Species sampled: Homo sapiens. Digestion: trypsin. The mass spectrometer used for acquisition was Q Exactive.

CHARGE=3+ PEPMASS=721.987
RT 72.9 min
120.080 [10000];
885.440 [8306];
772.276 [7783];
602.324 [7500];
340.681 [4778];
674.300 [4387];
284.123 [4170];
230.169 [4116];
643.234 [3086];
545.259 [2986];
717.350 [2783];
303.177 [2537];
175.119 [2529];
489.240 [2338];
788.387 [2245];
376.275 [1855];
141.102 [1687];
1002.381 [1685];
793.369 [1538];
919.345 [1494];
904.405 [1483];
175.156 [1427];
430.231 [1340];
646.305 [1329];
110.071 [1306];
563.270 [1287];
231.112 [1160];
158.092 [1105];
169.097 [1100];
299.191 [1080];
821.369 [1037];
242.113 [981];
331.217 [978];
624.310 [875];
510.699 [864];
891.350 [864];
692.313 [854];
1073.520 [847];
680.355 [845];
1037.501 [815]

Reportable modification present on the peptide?
Yes. On the peptide: a TMT 6/10/11-plex tag on the N-terminus and phosphorylation on S1.

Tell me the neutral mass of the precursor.
2162.939 Da, i.e. (m/z − 1.00728) × 3.

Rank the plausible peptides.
{"[TMT6plex]-S[Phospho]MDEFTASTPADLGEAGR": "99%"}

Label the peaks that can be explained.
imm. F (120.080), int(PA-28) (141.102), y1-17 (158.092), int(PA) (169.097), y1 (175.119), intact tag (230.169), int(PAD) (284.123), y3 (303.177), b2-98 (430.231), y5 (489.240), b3-98 (545.259), y6 (602.324), b3 (643.234), b4-98 (674.300), y7 (717.350), b4 (772.276), y8 (788.387), b5-98 (821.369), y9 (885.440), a5 (891.350), b5 (919.345), b6-18 (1002.381), y11 (1073.520)

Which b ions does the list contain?
b3, b4 and b5.